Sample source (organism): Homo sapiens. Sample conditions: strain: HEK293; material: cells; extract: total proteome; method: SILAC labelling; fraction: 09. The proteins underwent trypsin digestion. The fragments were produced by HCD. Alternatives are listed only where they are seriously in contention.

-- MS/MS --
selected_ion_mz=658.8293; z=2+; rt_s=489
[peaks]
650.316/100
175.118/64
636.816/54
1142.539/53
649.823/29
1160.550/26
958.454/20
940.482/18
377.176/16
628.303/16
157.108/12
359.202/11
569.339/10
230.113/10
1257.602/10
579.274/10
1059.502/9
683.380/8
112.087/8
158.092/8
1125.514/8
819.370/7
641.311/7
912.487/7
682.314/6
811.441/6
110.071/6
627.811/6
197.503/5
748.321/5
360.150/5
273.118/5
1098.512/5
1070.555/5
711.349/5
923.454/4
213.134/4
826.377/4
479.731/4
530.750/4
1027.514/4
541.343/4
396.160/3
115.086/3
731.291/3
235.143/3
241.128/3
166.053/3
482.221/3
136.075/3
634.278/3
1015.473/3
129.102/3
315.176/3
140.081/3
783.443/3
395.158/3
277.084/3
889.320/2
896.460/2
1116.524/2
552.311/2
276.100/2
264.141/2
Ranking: {"RTTPLNQESDR": 0.99}
Chemical formula: C52H89N19O21; Precursor error: -3.0 ppm; Matched intensity: 68%; Cleavages seen: 9 of 10; Protein match: Exportin-7 (XPO7, Q9UIA9); Residues: 957-967; Taxon: Homo sapiens; Observed mass: 1315.644 Da
Matched peaks:
prec-NH3++ 650.316
y1+ 175.118
b10+ 1142.539
prec-H2O++ 649.823
y10+ 1160.550
y8+ 958.454
b8+ 940.482
y3+ 377.176
y1-H2O+ 157.108
b3+ 359.202
b5+ 569.339
y9+ 1059.502
b6+ 683.380
R-NH3 immonium 112.087
y1-NH3+ 158.092
b10-NH3+ 1125.514
a8+ 912.487
b7+ 811.441
y6+ 748.321
y3-NH3+ 360.150
y2-NH3+ 273.118
b8-NH3+ 923.454
y8++ 479.731
b9+ 1027.514
a5+ 541.343
y6-NH3+ 731.291
b2-NH3+ 241.128
y5+ 634.278
a7+ 783.443
b5-NH3+ 552.311